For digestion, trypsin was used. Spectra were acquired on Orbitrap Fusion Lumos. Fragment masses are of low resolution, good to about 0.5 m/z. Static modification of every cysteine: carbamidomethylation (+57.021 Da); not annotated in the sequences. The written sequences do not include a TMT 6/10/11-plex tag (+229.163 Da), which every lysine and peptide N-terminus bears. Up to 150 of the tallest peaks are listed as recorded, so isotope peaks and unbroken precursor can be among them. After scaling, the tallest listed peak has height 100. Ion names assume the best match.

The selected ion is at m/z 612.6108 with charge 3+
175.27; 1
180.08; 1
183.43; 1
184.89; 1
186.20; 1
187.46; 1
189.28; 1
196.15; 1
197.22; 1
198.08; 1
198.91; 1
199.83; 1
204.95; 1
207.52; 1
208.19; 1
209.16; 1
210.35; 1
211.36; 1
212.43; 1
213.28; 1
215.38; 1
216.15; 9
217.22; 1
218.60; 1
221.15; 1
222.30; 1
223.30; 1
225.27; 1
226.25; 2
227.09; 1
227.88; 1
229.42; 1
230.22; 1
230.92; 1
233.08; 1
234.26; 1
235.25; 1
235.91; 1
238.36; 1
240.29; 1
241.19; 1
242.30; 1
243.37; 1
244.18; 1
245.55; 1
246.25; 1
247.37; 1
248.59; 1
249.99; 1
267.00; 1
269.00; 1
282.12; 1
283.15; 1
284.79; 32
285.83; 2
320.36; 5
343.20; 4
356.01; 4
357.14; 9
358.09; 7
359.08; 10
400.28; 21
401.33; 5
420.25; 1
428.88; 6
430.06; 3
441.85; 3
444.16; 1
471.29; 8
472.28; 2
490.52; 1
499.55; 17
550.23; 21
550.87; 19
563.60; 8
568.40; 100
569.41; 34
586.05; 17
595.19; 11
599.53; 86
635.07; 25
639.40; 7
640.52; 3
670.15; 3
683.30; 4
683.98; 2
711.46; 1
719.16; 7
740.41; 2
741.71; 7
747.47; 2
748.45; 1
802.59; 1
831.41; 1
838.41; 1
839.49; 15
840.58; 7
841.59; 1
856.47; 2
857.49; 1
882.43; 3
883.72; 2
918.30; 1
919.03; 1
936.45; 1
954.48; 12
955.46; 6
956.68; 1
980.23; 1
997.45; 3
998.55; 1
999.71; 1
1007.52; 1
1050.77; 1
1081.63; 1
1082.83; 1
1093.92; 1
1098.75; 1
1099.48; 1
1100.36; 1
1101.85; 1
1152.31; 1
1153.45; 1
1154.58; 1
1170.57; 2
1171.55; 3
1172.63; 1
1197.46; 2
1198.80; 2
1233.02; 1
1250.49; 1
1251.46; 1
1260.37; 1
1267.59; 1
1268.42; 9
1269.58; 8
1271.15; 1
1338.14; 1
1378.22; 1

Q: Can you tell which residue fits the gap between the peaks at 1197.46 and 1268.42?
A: With a residue mass of 71.04, alanine (A) matches the gap of 70.96.

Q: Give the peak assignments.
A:
343.20: y3 +PAR
400.28: y4 +G
471.29: y5 +A
568.40: y6 +P
284.79: y6++
639.40: y7 +A
320.36: y7++
882.43: y8 +Y[+79.9663]
441.85: y8++
997.45: y9 +D
499.55: y9++
740.41: b4
839.49: b5 +V
954.48: b6 +D
1197.46: b7 +Y[+79.9663]
599.53: b7++
1268.42: b8 +A
635.07: b8++
683.30: b9++ +P
550.23: b7-H3PO4++
1170.57: b8-H3PO4
586.05: b8-H3PO4++
401.33: y4 isotope
472.28: y5 isotope
569.41: y6 isotope
640.52: y7 isotope
840.58: b5 isotope
955.46: b6 isotope
998.55: y9 isotope
1269.58: b8 isotope

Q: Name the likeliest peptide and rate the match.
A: TLS[+79.9663]EVDY[+79.9663]APAGPAR (confidence 0.90); else T[+79.9663]LSEVDY[+79.9663]APAGPAR (confidence 0.10)
Positional isomers that this scan does not fully resolve.

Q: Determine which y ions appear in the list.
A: y3, y4, y5, y6, y7, y8 and y9.

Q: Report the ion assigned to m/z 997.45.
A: m/z 997.45: y9, the last 9 residues (DYAPAGPAR), charge 1+.

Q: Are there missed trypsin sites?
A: Missed cleavages: none.